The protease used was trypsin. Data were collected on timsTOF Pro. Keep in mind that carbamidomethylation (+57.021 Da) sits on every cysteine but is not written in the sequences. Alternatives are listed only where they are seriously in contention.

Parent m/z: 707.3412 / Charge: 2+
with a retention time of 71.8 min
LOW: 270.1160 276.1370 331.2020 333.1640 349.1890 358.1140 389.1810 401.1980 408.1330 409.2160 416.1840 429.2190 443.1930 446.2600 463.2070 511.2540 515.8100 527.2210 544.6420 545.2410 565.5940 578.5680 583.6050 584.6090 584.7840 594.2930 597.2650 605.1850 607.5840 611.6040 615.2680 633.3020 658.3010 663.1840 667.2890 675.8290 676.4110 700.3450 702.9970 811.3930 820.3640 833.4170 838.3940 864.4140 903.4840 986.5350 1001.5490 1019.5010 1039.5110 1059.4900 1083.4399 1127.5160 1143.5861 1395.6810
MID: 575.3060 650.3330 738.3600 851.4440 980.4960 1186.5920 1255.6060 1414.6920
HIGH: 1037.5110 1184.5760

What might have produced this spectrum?
1. GTAFGEIYEDLAK (very high, 99%)

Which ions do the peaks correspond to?
416.1840	b5-H2O
446.2600	y4
545.2410	b6-H2O
575.3060	y5
738.3600	y6
851.4440	y7
980.4960	y8
1019.5010	y9-H2O
1037.5110	y9
1083.4399	b10
1184.5760	y10
1255.6060	y11

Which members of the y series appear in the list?
y4, y5, y6, y7, y8, y9, y10 and y11.

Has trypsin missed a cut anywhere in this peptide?
Count: 0.